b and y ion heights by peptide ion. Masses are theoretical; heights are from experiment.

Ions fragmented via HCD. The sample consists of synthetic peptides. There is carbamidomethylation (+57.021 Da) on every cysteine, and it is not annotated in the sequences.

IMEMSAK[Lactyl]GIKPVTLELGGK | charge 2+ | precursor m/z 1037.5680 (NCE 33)
147.113 33 y1
204.134 21 y2
245.132 32 b2
261.156 51 y3
374.174 53 b3
374.240 67 y4
503.282 25 y5
717.414 30 y7
913.535 83 y9
1041.630 27 y10
1211.736 100 y12

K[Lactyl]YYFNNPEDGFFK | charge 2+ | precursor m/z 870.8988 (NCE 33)
147.113 14 y1
294.181 26 y2
364.187 71 b2
441.250 7 y3
498.271 52 y4
527.250 72 b3
613.298 28 y5
674.318 4 b4
742.341 6 y6
788.361 4 b5
839.393 100 y7
953.436 26 y8
1067.479 33 y9
1214.548 41 y10
1377.611 42 y11
1540.674 8 y12

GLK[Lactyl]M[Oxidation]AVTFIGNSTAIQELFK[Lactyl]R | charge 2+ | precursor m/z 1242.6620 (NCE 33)
171.113 5 b2
175.119 27 y1
371.229 38 b3
375.235 9 y2
518.264 23 b4
522.303 11 y3
589.301 14 b5
635.388 15 y4
688.370 7 b6
764.430 6 y5
789.417 5 b7
892.489 22 y6
1005.573 18 y7
1076.610 15 y8
1177.658 12 y9
1264.690 23 y10
1378.733 18 y11
1435.754 100 y12
1548.838 40 y13
1695.906 33 y14
1796.954 53 y15
1896.023 9 y16
1967.060 11 y17

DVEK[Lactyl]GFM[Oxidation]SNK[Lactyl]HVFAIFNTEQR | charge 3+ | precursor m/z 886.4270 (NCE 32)
175.119 31 y1
215.103 100 b2
303.178 19 y2
324.159 1 y5^2+
344.145 45 b3
533.268 25 y4
647.311 25 y5
681.352 4 y11^2+
781.410 7 y12^2+
794.379 46 y6
838.431 18 y13^2+
881.947 11 y14^2+
907.463 23 y7
932.451 3 b15^2+
955.465 18 y15^2+
978.500 14 y8
1028.999 7 y16^2+
1057.510 40 y17^2+
1125.569 93 y9
1157.568 41 y18^2+
1222.089 7 y19^2+
1224.637 28 y10
1271.623 4 y20^2+
1296.578 2 b10
1361.696 12 y11
1675.855 1 y13
1679.773 9 b13
1909.922 2 y15

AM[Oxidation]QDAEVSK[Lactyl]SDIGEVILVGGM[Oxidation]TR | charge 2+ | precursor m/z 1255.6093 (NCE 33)
175.119 38 y1
219.080 21 b2
347.138 11 b3
462.165 20 b4
480.223 13 y4
533.202 17 b5
537.245 100 y5
636.313 38 y6
662.245 24 b6
749.397 46 y7
761.313 19 b7
862.482 28 y8
961.550 9 y9
1147.614 31 y11
1260.698 13 y12
1375.725 11 y13
1462.757 32 y14
1662.873 10 y15
1749.905 24 y16
1848.974 9 y17

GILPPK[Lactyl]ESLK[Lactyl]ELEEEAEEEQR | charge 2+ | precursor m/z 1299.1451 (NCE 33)
171.113 8 b2
175.119 13 y1
303.178 11 y2
561.263 9 y4
761.342 10 y6
807.461 8 b7
1019.428 9 y8
1109.024 16 y17^2+
1157.550 100 y18^2+
1261.554 18 y10
1390.597 18 y11
1590.713 14 y12
1703.797 6 y13
1790.829 9 y14
1919.872 10 y15

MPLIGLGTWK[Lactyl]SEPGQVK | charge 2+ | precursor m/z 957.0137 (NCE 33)
147.113 5 y1
229.101 12 b2
246.181 6 y2
342.185 93 b3
374.240 3 y3
431.261 5 y4
455.269 9 b4
512.290 9 b5
528.314 100 y5
625.374 4 b6
657.357 10 y6
682.396 1 b7
744.389 26 y7
783.443 2 b8
786.425 1 y14^2+
944.505 17 y8
969.523 2 b9
1130.584 12 y9
1231.632 8 y10
1256.671 1 b11
1288.653 28 y11
1385.713 2 b12
1401.737 7 y12
1458.759 32 y13
1571.843 7 y14
1684.927 3 y15

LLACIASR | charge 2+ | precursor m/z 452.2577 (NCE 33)
175.119 31 y1
227.175 19 b2
262.151 5 y2
333.188 12 y3
446.272 19 y4
606.303 28 y5
677.340 100 y6
790.424 19 y7

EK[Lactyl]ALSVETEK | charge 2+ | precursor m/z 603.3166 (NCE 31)
147.113 49 y1
276.155 16 y2
303.161 3 y5^2+
330.166 31 b2
377.203 37 y3
401.203 28 b3
415.219 4 b7^2+
506.246 25 y4
530.264 1 b9^2+
538.795 1 y9^2+
601.319 1 b5
605.314 29 y5
692.346 100 y6
805.430 70 y7
829.430 3 b7
876.467 89 y8